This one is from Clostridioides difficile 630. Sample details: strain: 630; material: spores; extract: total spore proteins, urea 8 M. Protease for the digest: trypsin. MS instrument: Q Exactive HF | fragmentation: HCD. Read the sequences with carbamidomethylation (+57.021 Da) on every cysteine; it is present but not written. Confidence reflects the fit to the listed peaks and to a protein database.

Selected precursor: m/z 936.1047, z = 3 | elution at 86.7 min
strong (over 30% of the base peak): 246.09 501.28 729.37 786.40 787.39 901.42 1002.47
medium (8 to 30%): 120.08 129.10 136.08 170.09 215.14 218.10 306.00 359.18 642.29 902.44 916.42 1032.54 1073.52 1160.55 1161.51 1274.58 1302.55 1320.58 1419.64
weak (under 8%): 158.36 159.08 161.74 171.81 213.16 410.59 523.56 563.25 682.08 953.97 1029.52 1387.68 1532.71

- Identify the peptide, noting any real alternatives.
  {"NMITGAAQMDGAILVCSATDGPMPQTR": 0.99}

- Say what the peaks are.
  159.08 internal TG
213.16 internal LV
215.14 internal IT
218.10 a2
246.09 b2
359.18 b3
501.28 y4
642.29 b7-NH3
729.37 y6
786.40 y7
787.39 b8
901.42 y8
1002.47 y9
1073.52 y10
1160.55 y11
1161.51 b12
1274.58 b13
1302.55 y12-H2O
1320.58 y12
1387.68 b14
1419.64 y13
1532.71 y14

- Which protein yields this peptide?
  Elongation factor Tu (tuf1, Q18CE4), residues 92 to 118.

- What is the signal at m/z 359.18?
  Peak at m/z 359.18, assigned b3: the first 3 residues (NMI), charge 1+.

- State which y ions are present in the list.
  y4, y6, y7, y8, y9, y10, y11, y12, y13 and y14.